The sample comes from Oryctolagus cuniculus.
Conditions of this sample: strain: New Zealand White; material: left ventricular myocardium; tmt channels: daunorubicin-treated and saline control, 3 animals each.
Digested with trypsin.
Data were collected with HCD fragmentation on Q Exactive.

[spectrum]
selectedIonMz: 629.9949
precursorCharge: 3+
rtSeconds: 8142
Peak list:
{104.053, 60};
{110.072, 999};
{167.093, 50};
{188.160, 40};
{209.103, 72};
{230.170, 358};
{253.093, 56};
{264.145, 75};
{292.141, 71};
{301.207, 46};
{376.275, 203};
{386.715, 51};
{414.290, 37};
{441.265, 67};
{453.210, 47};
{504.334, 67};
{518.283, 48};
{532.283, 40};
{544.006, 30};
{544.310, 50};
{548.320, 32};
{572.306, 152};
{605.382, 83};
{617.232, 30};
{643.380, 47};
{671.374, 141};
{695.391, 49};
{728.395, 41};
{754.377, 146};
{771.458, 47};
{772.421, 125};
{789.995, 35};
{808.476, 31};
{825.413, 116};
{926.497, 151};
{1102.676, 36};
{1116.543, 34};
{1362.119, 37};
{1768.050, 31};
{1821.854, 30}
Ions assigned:
m/z 104.05: M immonium
m/z 110.07: H immonium
m/z 209.10: int. HA
m/z 230.17: tag ion
m/z 292.14: int. PGH
m/z 376.28: y1
m/z 441.27: b2
m/z 504.33: y2
m/z 532.28: b8 2+
m/z 544.31: a3
m/z 572.31: b3
m/z 605.38: y3
m/z 643.38: a4
m/z 671.37: b4
m/z 754.38: y4
m/z 772.42: b5
m/z 825.41: y5
m/z 926.50: b7
m/z 1116.54: y8
Best match: [TMT6plex]-PNMVTPGHAC[Methylthio]TQK[TMT6plex]
Certainty: firm
Modifications: a TMT 6/10/11-plex tag on the N-terminus, methylthio (MMTS) blocking on C10 and a TMT 6/10/11-plex tag on K13
Elemental formula: C74[13C]8H136N20[15N]2O22S3
Precursor error: +3.1 ppm
Organism: Oryctolagus cuniculus
Residues whose order the peaks leave open: P1-N2, P6-G7